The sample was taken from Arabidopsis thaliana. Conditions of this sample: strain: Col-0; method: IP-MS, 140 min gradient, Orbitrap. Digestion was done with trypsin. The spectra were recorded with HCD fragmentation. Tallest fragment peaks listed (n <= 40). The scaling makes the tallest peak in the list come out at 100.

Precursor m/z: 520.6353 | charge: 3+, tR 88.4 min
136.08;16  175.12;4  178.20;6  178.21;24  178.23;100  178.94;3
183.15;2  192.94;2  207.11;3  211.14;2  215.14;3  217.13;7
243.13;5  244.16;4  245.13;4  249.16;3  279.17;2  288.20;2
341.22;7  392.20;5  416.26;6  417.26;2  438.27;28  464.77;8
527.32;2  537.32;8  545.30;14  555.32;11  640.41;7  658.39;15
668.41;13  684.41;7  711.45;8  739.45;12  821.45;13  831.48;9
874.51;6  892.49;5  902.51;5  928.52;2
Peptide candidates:
1. RITPSLAYLEQIR: secure
Monoisotopic mass: 1558.8831 Da
Precursor mass error: +0.6 ppm
Backbone bonds with an ion: 8 of 12
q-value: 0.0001
Measured neutral mass: 1558.884 Da
Order not shown by the fragments: R1-S5
Peak annotations: 136.08 is immonium Y, 175.12 is y1, 288.20 is y2, 416.26 is y3, 545.30 is y4, 555.32 is b5, 640.41 is a6, 658.39 is y5, 668.41 is b6, 711.45 is a7, 739.45 is b7, 821.45 is y6, 874.51 is a8, 892.49 is y7, 902.51 is b8
Another precursor seems to contribute: IPFFVPPPK [z=2] - 211.14 is b2, 244.16 is y2, 341.22 is y3, 438.27 is y4, 684.41 is y6, 831.48 is y7